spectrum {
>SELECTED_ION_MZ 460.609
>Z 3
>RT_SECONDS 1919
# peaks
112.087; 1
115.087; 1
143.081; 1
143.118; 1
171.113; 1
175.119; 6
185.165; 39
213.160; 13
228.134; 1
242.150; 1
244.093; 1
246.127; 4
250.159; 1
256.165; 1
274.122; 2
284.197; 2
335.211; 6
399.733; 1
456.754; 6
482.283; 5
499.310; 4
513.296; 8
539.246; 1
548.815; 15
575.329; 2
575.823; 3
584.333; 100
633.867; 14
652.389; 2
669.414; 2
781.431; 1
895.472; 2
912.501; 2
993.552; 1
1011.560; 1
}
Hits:
1. LVAALNEGIPARR (secure, 99%)
Modifications: none | Calculated monoisotopic mass: 1378.8045 Da | Explained intensity: 96% | Cleavages seen: 9 of 12 | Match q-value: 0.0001 | From protein: Ribosome-binding ATPase YchF (ychF, P73886) | Residues: 167-179 | Species: Synechocystis sp. | Residues whose order the peaks leave open: G8-I9, P10-R12
Identified fragments: 584.333 y11 2+; 185.165 a2; 548.815 y10 2+; 633.867 y12 2+; 213.160 b2; 513.296 y9 2+; 175.119 y1; 335.211 y6 2+; 456.754 y8 2+; 482.283 y4-NH3; 499.310 y4; 575.823 y11-NH3 2+; 669.414 y6; 652.389 y6-NH3; 895.472 y8-NH3; 284.197 b3; 912.501 y8; 575.329 y11-H2O 2+; 115.087 internal AA-CO; 171.113 internal VA; 244.093 internal NE; 250.159 y4 2+; 781.431 y7-NH3; 143.118 internal VA-CO; 143.081 internal AA; 256.165 internal AAL; 112.087 immonium R-NH3; 399.733 y7 2+; 228.134 internal LN; 242.150 internal VAA

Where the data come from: The specimen is from Synechocystis sp. PCC 6803 substr. GT-I. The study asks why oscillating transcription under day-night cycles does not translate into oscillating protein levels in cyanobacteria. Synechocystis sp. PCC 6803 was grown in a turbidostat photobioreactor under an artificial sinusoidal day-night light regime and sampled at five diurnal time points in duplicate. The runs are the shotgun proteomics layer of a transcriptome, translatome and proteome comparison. Sample details: strain: PCC 6803 substrain GT-I; material: cells; medium: BG-11; setting: turbidostat photobioreactor, artificial day-night light regime, 7% CO2. Proteins were proteolysed with trypsin. The mass spectrometer used was Q Exactive HF, with HCD as the fragmentation method.